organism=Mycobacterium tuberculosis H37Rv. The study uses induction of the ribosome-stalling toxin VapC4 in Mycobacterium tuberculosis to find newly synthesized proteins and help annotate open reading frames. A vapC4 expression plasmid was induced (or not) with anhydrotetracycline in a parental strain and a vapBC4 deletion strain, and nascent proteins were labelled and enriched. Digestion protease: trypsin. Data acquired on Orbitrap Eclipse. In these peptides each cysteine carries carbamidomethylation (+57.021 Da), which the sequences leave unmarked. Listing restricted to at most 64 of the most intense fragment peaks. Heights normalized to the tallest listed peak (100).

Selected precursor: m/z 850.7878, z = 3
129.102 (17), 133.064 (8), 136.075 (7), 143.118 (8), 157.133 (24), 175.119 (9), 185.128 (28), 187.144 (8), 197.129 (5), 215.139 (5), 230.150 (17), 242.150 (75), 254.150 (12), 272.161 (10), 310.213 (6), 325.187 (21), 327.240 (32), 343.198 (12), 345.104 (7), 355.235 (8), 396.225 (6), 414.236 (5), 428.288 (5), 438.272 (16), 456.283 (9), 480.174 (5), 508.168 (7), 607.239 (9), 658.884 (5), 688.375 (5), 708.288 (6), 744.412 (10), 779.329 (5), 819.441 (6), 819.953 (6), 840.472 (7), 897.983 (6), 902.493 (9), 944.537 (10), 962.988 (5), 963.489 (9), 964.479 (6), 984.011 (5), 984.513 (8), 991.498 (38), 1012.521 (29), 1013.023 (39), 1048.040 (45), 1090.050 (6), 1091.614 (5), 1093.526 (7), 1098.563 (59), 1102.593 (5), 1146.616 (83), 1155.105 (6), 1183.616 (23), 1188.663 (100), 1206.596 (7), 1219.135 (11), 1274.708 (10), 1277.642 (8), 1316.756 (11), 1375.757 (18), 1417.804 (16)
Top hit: IAGLTAGGDDYVTKPFSIEEVVLR (0.99)
Monoisotopic mass: 2549.3377 Da; Precursor error: +1.5 ppm; Intensity explained: 67%; Bond coverage: 15 of 23; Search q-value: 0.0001; Source protein: Probable transcriptional regulatory protein TcrX (tcrX, O69730); Residues: 96-119; Order not shown by the fragments: G8-D9, Y11-V12, S17-L23
Assigned peaks:
ion	m/z
imm Y	136.075
a2	157.133
y1	175.119
b2	185.128
internal-LT-CO	187.144
internal-LT-H2O	197.129
internal-LT	215.139
internal-TK	230.150
b3	242.150
internal-GLT-H2O	254.150
internal-GLT	272.161
a4	327.240
internal-AGLT	343.198
internal-GGDD	345.104
b4	355.235
a5	428.288
b5-H2O	438.272
b5	456.283
y11++	658.884
y14++	840.472
y15++	897.983
y8	944.537
y17++	984.011
y17++ isotope	984.513
y18++	1012.521
y18++ isotope	1013.023
y19++	1048.040
y20-NH3++	1090.050
y9	1091.614
y20++	1098.563
y21++	1155.105
y22++	1183.616
y10	1188.663
y23++	1219.135
y11	1316.756
y12	1417.804